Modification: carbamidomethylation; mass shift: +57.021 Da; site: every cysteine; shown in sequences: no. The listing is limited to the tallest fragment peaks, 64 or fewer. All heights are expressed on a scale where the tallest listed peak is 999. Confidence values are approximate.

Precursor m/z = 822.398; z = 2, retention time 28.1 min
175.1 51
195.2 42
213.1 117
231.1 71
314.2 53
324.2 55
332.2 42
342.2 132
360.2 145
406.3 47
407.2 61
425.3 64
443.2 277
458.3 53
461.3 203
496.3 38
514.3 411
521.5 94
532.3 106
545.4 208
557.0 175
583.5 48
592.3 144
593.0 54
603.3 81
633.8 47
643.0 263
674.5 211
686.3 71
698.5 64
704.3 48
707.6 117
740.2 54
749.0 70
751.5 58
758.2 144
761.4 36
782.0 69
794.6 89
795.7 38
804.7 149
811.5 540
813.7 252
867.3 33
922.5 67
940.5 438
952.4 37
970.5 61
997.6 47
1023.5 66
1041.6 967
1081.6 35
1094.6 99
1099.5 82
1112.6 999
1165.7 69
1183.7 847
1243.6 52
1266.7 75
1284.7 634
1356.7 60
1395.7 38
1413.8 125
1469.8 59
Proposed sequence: [Acetyl]-STETAATEHESGLLR
Chance of being right: 0.99
Modifications: acetylation on the N-terminus
Calculated mass: 1642.7798 Da
Share of listed intensity explained: 89%
Backbone bonds with an ion: 14 of 14
Observed mass: 1642.781 Da
Peaks accounted for:
175.1  y1
213.1  b2-H2O
231.1  b2
332.2  a3
342.2  b3-H2O
360.2  b3
406.3  y7++
443.2  b4-H2O
458.3  y4
461.3  b4
514.3  b5-H2O
521.5  y9++
532.3  b5
545.4  y5
557.0  y10++
592.3  y11++
603.3  b6
643.0  y12++
674.5  y6
686.3  b7-H2O
704.3  b7
707.6  y13++
749.0  y14-H2O++
758.2  y14++
811.5  y7
813.7  p-H2O++
922.5  y8-H2O
940.5  y8
952.4  b9-H2O
970.5  b9
1023.5  y9-H2O
1041.6  y9
1081.6  b10-H2O
1094.6  y10-H2O
1099.5  b10
1112.6  y10
1165.7  y11-H2O
1183.7  y11
1243.6  b12
1266.7  y12-H2O
1284.7  y12
1356.7  b13
1395.7  y13-H2O
1413.8  y13
1469.8  b14

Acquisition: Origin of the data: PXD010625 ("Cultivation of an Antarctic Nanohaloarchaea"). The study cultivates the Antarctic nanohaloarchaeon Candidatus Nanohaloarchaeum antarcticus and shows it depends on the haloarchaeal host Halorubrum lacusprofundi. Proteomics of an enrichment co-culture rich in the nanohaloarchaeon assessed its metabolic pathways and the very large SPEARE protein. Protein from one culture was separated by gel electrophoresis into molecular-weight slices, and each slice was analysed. Conditions of this sample: run type: fraction series; organism: Candidatus Nanohaloarchaeum antarcticus with Halorubrum lacusprofundi (enrichment co-culture); material: cells (whole cell protein extract); extract: SDS-PAGE gel slice, in-gel trypsin digest; fraction: gel slice 52-95 kDa. Enzyme used for proteolysis: trypsin. Instrument: Orbitrap Fusion Lumos. Fragment masses are of low resolution, good to about 0.5 m/z.